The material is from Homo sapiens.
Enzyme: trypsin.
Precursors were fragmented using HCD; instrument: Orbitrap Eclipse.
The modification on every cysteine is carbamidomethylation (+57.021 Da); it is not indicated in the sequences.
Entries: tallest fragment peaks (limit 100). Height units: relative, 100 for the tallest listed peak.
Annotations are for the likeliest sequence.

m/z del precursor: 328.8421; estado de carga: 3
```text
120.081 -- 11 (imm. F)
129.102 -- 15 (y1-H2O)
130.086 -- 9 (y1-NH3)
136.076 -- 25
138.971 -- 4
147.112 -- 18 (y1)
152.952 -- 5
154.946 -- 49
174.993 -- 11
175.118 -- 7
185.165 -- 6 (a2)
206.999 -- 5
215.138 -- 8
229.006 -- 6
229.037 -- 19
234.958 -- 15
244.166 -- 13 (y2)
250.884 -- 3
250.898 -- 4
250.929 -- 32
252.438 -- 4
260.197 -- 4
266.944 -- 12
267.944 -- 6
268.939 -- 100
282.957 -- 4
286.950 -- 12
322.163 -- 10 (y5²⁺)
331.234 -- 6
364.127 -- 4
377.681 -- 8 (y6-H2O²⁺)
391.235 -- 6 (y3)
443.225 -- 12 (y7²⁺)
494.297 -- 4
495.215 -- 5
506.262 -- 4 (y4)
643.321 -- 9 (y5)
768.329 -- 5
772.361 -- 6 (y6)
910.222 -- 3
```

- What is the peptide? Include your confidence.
  VLEHDFPK (very strong)

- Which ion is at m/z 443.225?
  m/z 443.225 is due to y7²⁺, that is, the last 7 residues (LEHDFPK), charge 2+.

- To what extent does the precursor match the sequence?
  We calculate m/z 328.8432, so the error is -3.2 ppm.